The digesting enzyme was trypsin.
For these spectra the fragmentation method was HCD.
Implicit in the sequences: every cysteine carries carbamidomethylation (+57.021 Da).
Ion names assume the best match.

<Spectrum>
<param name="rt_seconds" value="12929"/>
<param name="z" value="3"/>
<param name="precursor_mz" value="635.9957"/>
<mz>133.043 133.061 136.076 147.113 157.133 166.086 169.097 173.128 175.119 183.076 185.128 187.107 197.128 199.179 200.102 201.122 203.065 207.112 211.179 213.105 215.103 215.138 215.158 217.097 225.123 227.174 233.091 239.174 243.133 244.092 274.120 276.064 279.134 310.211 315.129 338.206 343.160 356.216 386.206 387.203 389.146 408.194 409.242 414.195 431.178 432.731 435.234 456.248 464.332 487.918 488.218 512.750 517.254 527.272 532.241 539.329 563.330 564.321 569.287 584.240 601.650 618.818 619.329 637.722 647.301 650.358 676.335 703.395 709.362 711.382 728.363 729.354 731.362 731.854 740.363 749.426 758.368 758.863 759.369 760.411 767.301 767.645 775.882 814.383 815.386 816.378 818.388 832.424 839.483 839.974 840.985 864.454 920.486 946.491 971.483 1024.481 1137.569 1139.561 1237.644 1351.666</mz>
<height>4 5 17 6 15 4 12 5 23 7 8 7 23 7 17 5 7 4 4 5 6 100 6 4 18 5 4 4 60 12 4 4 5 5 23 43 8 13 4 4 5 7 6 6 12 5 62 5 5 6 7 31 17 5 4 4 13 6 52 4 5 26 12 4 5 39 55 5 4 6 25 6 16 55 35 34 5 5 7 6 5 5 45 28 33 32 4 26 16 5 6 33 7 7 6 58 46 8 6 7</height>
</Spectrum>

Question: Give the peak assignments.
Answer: 175.119 y1, 435.234 y3, 563.330 y4, 650.358 y5, 749.426 y6, 864.454 y7, 432.731 y7++, 1024.481 y8, 512.750 y8++, 1137.569 y9, 569.287 y9++, 618.818 y10++, 1351.666 y11, 676.335 y11++, 740.363 y12++, 775.882 y13++, 832.424 y14++, 243.133 b2, 356.216 b3, 731.362 y12-H2O++, 731.854 y12-NH3++, 225.123 b2-H2O, 338.206 b3-H2O, 409.242 b4-H2O, 215.138 a2, 157.133 int(LA-CO), 169.097 int(VS-H2O), 185.128 int(LA), 187.107 int(VS), 199.179 int(LL-CO), 200.102 int(AQ), 215.103 int(DV), 227.174 int(LL), 244.092 int(QD), 274.120 int(LC), 276.064 int(CD), 315.129 int(AQD), 343.160 int(QDV), 389.146 int(LCD), 414.195 int(AQDV), 488.218 int(DVLC), 133.043 imm C(cam), 136.076 imm Y

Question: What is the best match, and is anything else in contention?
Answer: ELLAQDVLCDVSKPYR, probability 99%

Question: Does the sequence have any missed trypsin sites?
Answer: No site was missed.

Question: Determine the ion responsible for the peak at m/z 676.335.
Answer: m/z 676.335, ion y11++, the last 11 residues (DVLCDVSKPYR), charge 2+.

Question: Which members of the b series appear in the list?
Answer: b2 and b3.

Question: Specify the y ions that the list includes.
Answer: y1, y3, y4, y5, y6, y7, y8, y9, y10, y11, y12, y13 and y14.